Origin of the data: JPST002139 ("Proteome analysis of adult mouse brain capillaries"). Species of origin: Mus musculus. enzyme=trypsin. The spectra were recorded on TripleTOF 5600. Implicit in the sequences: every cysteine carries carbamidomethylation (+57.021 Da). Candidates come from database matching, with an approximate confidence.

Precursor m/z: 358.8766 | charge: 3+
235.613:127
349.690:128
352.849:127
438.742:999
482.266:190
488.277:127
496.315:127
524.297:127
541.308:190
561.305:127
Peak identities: 561.305 (y4); 438.742 (y7^2 +TLT); 488.277 (y8^2 +V); 496.315 (b5-18)
Peptide call: VVTLTEERK, probability 90%
PTMs: none | Formula: C46H83N13O16 | Theoretical neutral mass: 1073.6081 Da | Share of listed intensity explained: 61% | Bond coverage: 3 of 8 | Taxon: Mus musculus